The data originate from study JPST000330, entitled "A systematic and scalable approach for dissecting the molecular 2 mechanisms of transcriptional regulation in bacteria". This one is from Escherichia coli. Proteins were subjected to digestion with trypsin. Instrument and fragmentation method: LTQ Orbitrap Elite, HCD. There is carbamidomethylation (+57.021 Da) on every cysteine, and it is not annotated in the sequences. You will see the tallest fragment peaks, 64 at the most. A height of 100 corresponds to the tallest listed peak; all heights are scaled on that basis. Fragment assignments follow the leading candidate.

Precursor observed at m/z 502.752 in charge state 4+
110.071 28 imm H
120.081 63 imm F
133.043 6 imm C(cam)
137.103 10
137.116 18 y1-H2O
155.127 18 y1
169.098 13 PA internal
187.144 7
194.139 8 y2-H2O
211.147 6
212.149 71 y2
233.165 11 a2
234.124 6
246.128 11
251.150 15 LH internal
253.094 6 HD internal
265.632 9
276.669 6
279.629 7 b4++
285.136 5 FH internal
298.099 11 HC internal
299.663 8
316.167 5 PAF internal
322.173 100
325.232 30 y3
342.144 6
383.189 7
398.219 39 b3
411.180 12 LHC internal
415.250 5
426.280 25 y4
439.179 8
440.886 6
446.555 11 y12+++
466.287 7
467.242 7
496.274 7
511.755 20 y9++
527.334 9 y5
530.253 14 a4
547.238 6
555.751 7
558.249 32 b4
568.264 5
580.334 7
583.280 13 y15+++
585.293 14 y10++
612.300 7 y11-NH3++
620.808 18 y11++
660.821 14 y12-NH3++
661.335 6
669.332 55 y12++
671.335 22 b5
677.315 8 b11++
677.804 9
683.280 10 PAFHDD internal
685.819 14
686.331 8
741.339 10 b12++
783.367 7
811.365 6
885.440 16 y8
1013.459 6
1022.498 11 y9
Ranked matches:
- FLHCLPAFHDDQTTLGK[+8.0142]: confident
Formula: C84[13C]6H134N22[15N]2O26S
Monoisotopic mass: 2006.9764 Da
Cleavages seen: 14 of 16
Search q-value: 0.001
Precursor neutral mass: 2006.979 Da
Order not shown by the fragments: F1-L2